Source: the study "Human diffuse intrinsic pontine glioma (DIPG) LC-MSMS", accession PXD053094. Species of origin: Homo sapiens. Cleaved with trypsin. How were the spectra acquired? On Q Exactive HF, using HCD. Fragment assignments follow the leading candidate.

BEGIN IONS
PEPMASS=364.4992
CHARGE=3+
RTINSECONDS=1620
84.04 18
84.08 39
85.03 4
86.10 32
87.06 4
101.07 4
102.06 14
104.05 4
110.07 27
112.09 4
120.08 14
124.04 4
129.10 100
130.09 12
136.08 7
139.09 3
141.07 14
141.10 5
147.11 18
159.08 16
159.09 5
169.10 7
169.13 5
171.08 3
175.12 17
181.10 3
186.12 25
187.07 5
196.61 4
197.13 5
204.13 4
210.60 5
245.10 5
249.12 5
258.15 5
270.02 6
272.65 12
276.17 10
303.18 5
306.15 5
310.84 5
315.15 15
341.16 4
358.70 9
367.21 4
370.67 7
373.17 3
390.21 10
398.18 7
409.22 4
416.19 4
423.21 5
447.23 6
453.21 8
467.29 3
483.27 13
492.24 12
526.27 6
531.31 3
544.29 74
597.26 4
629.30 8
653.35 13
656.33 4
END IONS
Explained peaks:
- 175.12: y1
- 276.17: y2
- 492.24: y4
- 629.30: y5
- 315.15: y5^2
- 453.21: y7^2
- 187.07: b2
- 306.15: y5-H2O^2
- 370.67: y6-H2O^2
- 159.08: a2
- 84.04: Imm-E-H2O
- 102.06: Imm-E
- 110.07: Imm-H
- 112.09: Imm-R-NH3
- 120.08: Imm-F
Interpretation: GEFEHSETR [0.99]
Elemental formula: C45H66N14O18
Precursor error: +7.2 ppm
Share of listed intensity explained: 25%
Bond coverage: 5 of 8
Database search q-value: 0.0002
Protein match: RNA-binding protein 6 (RBM6, P78332)
Location: 332-340
Measured neutral mass: 1090.476 Da
Residues whose order the peaks leave open: G1-E2, F3-E4, S6-E7